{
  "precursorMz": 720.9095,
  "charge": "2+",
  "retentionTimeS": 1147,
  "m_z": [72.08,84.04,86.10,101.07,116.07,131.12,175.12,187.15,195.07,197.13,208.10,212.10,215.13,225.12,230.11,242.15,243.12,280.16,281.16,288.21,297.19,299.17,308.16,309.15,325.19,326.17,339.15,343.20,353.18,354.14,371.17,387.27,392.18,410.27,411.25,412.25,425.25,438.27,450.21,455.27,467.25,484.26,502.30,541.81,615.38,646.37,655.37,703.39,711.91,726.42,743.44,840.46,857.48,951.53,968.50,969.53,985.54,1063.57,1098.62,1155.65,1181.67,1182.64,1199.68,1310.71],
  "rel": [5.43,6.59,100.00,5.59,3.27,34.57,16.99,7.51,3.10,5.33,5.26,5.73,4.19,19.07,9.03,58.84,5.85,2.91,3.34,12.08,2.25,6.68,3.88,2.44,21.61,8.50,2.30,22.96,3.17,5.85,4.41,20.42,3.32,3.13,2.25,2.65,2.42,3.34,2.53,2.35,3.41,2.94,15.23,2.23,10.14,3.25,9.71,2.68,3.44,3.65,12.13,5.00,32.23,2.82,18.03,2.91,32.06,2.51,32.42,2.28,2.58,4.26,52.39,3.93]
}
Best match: IQTLQNQLDVLR
Match probability: 0.99
Other possibilities: none in contention
Modified residues: none | Elemental formula: C62H109N19O20 | Theoretical neutral mass: 1439.8096 Da | Share of listed intensity explained: 82% | Backbone bonds with an ion: 10 of 11 | Protein: Uncharacterized protein LOC726347 (LOC726347, A0A7M7MY95) | Protein's organism: Apis mellifera | Precursor neutral mass: 1439.804 Da | Order not shown by the fragments: I1-Q2
Peak labels: imm. V (72.08), imm. Q-NH3 (84.04), imm. L/I (86.10), imm. Q (101.07), y_1+ (175.12), int TL-CO (187.15), int TL-H2O (197.13), int QT-H2O (212.10), int TL (215.13), b_2-NH3+ (225.12), int QT (230.11), b_2+ (242.15), y_2+ (288.21), b_3-H2O+ (325.19), b_3-NH3+ (326.17), b_3+ (343.20), int QNQ (371.17), y_3+ (387.27), b_4-H2O+ (438.27), y_8-H2O++ (484.26), y_4+ (502.30), y_5+ (615.38), y_11-H2O++ (655.37), p-H2O++ (711.91), y_6-NH3+ (726.42), y_6+ (743.44), y_7-NH3+ (840.46), y_7+ (857.48), y_8-NH3+ (968.50), y_8+ (985.54), y_9+ (1098.62), y_10-H2O+ (1181.67), y_10-NH3+ (1182.64), y_10+ (1199.68), y_11-NH3+ (1310.71)

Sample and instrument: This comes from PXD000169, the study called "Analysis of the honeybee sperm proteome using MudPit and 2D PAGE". Sample from Apis mellifera. Recorded for this sample: material: sperm; time: adult male, 2-3 weeks after emergence; method: MudPIT, strong cation exchange then C18, Agilent QTOF. Protease for the digest: trypsin.